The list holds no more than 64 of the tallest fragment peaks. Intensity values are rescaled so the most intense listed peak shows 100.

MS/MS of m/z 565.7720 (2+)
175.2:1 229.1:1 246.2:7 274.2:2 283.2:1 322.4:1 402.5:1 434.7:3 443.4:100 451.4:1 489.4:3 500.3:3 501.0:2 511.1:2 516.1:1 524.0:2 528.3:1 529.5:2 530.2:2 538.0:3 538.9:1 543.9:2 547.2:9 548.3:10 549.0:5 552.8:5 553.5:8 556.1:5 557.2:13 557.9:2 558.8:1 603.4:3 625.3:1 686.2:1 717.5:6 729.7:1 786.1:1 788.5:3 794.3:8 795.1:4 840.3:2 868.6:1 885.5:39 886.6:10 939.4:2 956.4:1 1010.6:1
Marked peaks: y1 +R = 175.2 | y2 +V = 274.2 | y4 +SQ = 489.4 | y5 +N = 603.4 | y6 +N = 717.5 | y7 +A = 788.5 | y8 +P = 885.5 | y8^2 = 443.4 | b2 +MN = 246.2 | b5 +PAN = 528.3 | p-H2O^2 = 557.2 | y8 iso1 = 886.6
Match: MNPANNSQVR
Confidence: very strong
Lower-ranked matches: none found
PTMs: none | Molecular formula: C44H75N17O16S | Monoisotopic mass: 1129.5298 Da | Error: -0.3 ppm | Matched intensity: 66% | Bond coverage: 7 of 9

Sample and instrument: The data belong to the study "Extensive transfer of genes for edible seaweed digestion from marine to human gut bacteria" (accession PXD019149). Sample from Bacteroides thetaiotaomicron. Bacteroides thetaiotaomicron strain 3731 was grown on seaweed-derived carrageenan or galactose as the sole carbon source, in triplicate. Soluble, secreted and membrane proteomes were enriched and analysed by LC-MS/MS to find proteins used in seaweed polysaccharide degradation. Sample conditions: strain: 3731. The protease used was trypsin. Analysis was carried out on LTQ Orbitrap Classic. The fragment scans are low resolution (about ±0.5 m/z).